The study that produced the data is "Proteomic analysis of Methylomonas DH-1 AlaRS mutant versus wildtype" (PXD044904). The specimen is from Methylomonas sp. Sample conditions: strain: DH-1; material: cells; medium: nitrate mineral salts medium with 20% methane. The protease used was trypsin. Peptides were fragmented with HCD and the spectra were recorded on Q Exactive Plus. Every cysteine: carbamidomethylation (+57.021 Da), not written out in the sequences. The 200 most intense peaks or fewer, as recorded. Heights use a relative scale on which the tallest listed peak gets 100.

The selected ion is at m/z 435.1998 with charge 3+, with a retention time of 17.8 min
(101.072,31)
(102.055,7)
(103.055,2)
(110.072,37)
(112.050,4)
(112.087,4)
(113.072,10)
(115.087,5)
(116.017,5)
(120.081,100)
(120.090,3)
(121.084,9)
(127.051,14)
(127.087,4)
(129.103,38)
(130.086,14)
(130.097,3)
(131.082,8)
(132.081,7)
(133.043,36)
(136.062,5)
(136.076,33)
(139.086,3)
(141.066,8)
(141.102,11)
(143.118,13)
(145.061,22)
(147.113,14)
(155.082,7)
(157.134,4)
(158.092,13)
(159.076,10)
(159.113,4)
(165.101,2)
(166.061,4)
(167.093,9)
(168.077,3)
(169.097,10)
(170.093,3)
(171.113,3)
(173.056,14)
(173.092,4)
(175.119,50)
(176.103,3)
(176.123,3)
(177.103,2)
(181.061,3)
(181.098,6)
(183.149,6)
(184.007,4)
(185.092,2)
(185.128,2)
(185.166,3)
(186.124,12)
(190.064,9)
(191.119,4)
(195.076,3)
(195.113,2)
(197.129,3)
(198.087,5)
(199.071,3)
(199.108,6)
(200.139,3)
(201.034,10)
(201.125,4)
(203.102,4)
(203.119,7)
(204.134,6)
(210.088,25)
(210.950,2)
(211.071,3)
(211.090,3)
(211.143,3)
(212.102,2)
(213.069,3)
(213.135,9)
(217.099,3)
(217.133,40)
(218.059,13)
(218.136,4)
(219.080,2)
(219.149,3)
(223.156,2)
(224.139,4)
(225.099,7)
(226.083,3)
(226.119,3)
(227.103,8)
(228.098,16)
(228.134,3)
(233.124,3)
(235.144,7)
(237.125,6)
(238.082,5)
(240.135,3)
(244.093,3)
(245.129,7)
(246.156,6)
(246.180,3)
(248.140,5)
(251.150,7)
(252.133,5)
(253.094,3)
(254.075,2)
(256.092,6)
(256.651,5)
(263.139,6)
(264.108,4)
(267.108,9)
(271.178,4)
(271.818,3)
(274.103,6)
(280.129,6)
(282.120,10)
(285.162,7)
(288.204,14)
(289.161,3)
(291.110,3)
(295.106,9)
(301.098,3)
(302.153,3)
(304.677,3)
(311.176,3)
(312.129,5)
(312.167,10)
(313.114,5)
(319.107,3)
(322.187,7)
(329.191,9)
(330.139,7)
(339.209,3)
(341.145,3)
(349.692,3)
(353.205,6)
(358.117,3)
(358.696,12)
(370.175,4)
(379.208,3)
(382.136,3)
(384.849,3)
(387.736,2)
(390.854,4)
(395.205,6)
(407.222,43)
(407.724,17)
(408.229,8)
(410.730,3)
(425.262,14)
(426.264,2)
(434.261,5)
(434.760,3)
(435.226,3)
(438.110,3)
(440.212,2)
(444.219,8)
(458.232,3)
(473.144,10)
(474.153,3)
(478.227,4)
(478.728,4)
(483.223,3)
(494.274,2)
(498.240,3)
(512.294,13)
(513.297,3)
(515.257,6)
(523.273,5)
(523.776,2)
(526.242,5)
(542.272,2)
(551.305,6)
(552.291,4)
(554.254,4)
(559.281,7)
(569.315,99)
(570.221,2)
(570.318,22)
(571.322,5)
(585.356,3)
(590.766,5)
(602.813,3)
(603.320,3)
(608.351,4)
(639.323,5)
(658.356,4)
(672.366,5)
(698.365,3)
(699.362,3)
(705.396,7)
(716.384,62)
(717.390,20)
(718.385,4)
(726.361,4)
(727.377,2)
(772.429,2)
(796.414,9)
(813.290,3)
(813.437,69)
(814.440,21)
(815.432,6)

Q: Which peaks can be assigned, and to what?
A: 120.081 imm(F), 569.315 y5, 813.437 y7, 716.384 y6, 175.119 y1, 407.222 y7^2, 217.133 internal-PF-28, 110.072 imm(H), 133.043 imm(C(cam)), 570.318 y5 13C, 145.061 a2, 814.440 y7 13C, 717.390 y6 13C, 407.724 y7^2 13C, 173.056 b2, 288.204 y2, 425.262 y3, 218.059 internal-GC, 512.294 y4, 158.092 y1-17, 358.696 y6^2, 473.144 b5-18, 282.120 internal-GSH, 159.076 internal-GT, 190.064 internal-GC-28, 213.135 y3^2, 796.414 y7-17, 121.084 imm(F) 13C, 408.229 y7^2 13C2, 141.066 internal-GT-18, 131.082 internal-GT-28, 245.129 internal-PF, 251.150 internal-HI, 225.099 internal-SH, 285.162 y5^2, 256.092 b3-18, 551.305 y5-18, 395.205 internal-GSHI, 274.103 b3, 526.242 internal-PFGSH, 639.323 internal-PFGSHI, 248.140 y4-17^2, 571.322 y5 13C2, 256.651 y4^2, 313.114 b4-18, 112.087 imm(R-17), 552.291 y5-17, 478.728 y8-17^2, 218.136 internal-PF-28 13C, 271.178 y2-17, 264.108 internal-GSH-18, 302.153 internal-PFG, 319.107 internal-TGC, 176.123 y1 13C, 513.297 y4 13C, 301.098 internal-TGC-18, 349.692 y6-18^2, 223.156 internal-HI-28, 426.264 y3 13C

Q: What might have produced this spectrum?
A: DGTGCPFGSHIR
Confidence: 0.99
Competing matches: none found

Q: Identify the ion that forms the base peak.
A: For m/z 120.081, the assignment is imm(F): the immonium ion of phenylalanine.

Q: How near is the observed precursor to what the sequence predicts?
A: Error 0.0 ppm vs. calculated m/z 435.1998.